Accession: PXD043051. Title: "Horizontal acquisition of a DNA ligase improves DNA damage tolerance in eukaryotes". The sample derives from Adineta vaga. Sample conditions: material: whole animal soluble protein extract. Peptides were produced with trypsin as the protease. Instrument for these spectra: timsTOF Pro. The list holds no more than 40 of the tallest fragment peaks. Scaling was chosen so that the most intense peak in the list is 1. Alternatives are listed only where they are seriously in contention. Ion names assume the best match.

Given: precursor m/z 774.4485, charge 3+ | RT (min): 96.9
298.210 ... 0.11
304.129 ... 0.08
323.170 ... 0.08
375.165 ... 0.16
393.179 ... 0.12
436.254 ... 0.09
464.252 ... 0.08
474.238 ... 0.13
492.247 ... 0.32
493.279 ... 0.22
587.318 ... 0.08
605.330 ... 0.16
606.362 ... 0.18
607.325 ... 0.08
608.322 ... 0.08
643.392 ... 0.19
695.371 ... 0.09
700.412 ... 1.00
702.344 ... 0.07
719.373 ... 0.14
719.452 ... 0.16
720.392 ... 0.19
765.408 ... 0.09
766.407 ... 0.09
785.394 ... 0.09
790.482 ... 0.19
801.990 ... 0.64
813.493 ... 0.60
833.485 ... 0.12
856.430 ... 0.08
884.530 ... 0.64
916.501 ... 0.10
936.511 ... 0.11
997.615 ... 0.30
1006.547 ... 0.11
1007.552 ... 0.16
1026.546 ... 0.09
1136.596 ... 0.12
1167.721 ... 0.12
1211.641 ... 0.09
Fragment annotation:
m/z 643.392: y5
m/z 700.412: y6 +G
m/z 813.493: y7 +I
m/z 884.530: y8 +A
m/z 997.615: y9 +L
m/z 1167.721: y11 +GI
m/z 801.990: y15^2
m/z 393.179: b4
m/z 492.247: b5 +V
m/z 605.330: b6 +I
m/z 719.373: b7 +N
m/z 1211.641: b12
m/z 304.129: b3-18
m/z 375.165: b4-18
m/z 474.238: b5-18
m/z 587.318: b6-18
m/z 702.344: b7-17
m/z 464.252: a5
m/z 323.170: int. PPQ
m/z 436.254: int. PPQI
m/z 493.279: int. PPQIG
m/z 606.362: int. PPQIGI
Proposed sequence: SFSAVINPPQIGILAIGQNLLR - 99%
Mods: none | Molecular formula: C106H177N29O29 | Calculated mass: 2320.3267 Da | Precursor error: -1.3 ppm | Share of listed intensity explained: 73% | Bond coverage: 11 of 21 | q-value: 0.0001 | Measured neutral mass: 2320.324 Da